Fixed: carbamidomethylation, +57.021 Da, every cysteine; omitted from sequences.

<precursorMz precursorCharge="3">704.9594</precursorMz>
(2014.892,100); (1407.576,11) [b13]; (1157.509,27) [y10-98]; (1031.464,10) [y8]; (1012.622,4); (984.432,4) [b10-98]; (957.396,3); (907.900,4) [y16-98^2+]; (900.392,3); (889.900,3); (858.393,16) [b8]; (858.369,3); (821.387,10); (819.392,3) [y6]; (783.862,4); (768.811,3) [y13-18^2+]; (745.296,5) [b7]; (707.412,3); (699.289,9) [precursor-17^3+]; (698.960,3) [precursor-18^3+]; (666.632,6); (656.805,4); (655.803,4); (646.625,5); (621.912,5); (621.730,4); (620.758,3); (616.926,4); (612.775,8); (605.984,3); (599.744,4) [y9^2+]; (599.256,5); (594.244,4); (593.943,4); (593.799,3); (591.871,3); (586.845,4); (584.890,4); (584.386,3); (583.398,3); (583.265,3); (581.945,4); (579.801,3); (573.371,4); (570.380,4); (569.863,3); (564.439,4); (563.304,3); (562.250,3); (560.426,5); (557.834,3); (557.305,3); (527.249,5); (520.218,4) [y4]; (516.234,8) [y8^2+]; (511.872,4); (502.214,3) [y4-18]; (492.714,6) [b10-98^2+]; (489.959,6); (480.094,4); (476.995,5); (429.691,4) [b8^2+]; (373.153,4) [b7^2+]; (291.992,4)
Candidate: AEDKDEGIGS(+79.97)PDIWEDEK (prob. 0.90)
Modifications: phosphorylation on S10
Calculated monoisotopic mass: 2111.8572 Da
Precursor mass error: -0.4 ppm
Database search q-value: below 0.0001
Species: Homo sapiens

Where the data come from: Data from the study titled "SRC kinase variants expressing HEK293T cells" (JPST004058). Source organism: Homo sapiens. Sample details: strain: HEK293T; material: cell lysate; extract: TiO2 phosphopeptide enrichment. Digested with trypsin.